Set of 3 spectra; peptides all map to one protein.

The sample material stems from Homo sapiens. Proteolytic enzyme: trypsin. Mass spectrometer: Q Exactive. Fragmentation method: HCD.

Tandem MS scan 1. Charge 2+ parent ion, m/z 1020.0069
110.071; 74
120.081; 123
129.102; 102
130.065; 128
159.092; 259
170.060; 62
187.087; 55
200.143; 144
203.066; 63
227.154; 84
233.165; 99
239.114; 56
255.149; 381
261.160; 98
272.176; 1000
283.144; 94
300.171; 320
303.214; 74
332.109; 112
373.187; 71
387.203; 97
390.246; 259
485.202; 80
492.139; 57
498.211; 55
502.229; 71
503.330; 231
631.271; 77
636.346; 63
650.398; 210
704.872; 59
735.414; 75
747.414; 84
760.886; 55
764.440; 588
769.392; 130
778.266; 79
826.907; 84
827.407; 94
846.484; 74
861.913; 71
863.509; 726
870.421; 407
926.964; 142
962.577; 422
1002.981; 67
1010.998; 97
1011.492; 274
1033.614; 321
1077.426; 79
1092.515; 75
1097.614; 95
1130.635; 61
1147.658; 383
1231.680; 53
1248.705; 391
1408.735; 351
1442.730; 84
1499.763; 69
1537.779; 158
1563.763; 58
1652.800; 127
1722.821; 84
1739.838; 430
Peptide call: WLSDEC(+57.02)TNAVVNFLSRK, 99%
What each peak is:
mz,ion
120.081,F immonium
129.102,y1-H2O
159.092,W immonium
203.066,internal-SD
233.165,internal-FL-CO
261.160,internal-FL
272.176,a2
300.171,b2
303.214,y2
332.109,internal-SDE
387.203,b3
390.246,y3
492.139,internal-SDEC(+57.02)
502.229,b4
503.330,y4
631.271,b5
650.398,y5
704.872,y12++
747.414,y6-NH3
760.886,y13-NH3++
764.440,y6
769.392,y13++
826.907,y14++
827.407,y14++ M+1
846.484,y7-NH3
861.913,y15-NH3++
863.509,y7
870.421,y15++
926.964,y16++
962.577,y8
1010.998,parent-H2O++
1011.492,parent-NH3++
1033.614,y9
1077.426,b9
1130.635,y10-NH3
1147.658,y10
1231.680,y11-NH3
1248.705,y11
1408.735,y12
1537.779,y13
1652.800,y14
1722.821,y15-NH3
1739.838,y15

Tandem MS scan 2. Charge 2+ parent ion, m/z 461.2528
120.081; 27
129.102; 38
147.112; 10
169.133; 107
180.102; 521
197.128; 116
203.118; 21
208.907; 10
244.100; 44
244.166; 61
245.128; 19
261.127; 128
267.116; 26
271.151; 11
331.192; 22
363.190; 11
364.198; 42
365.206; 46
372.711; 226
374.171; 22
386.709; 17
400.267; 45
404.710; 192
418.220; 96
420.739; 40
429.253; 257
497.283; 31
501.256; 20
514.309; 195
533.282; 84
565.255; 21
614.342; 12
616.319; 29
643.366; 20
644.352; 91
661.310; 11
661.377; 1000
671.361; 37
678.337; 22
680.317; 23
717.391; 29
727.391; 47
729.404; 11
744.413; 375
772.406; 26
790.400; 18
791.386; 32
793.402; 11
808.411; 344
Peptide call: IM(+15.99)FNRPK, 99%
What each peak is:
mz,ion
120.081,F immonium
129.102,y1-H2O
147.112,y1
197.128,b2-CH4SO
244.166,y2
261.127,b2
271.151,internal-NR
331.192,y5++
372.711,y6-CH4SO++
400.267,y3
404.710,y6++
418.220,internal-FNR
429.253,parent-CH4SO++
497.283,y4-NH3
514.309,y4
565.255,internal-M(+15.99)FNR
614.342,b5-CH4SO
644.352,y5-NH3
661.310,b5-NH3
661.377,y5
678.337,b5
744.413,y6-CH4SO
791.386,y6-NH3
808.411,y6

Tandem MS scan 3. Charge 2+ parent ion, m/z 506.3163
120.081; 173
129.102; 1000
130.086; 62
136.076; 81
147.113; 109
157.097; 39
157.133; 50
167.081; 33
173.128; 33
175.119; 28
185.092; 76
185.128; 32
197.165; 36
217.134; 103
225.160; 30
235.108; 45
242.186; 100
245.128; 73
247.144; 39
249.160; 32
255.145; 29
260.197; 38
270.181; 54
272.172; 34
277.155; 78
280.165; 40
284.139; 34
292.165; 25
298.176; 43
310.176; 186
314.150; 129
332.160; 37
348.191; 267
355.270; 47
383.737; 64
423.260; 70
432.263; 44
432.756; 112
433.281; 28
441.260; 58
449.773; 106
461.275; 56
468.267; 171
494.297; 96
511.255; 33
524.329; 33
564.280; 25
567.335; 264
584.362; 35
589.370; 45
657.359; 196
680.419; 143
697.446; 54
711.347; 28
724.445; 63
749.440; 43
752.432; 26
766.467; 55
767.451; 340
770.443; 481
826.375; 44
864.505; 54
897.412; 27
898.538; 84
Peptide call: LKLYALYK, 99%
What each peak is:
mz,ion
129.102,y1-H2O
130.086,y1-NH3
136.076,Y immonium
147.113,y1
225.160,b2-NH3
242.186,b2
292.165,y2-H2O
310.176,y2
348.191,internal-LYA
355.270,b3
423.260,y3
441.260,y7-NH3++
449.773,y7++
461.275,internal-LYAL
494.297,y4
511.255,internal-YALY
589.370,b5
657.359,y5
770.443,y6
898.538,y7
Further peaks fit a co-eluting peptide: LADFGSC(+57.02)LK (2+, m/z 505.75): b2 185.128, y2 260.197, y5 564.280, y6 711.347, y7 826.375, y8 897.412

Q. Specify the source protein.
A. Enoyl-CoA delta isomerase 2 (ECI2, O75521).

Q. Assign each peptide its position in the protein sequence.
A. LKLYALYK (63-70), IMFNRPK (153-159), WLSDECTNAVVNFLSRK (375-391).

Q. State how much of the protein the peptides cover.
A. They cover 8% of the protein, 32 of its 394 residues.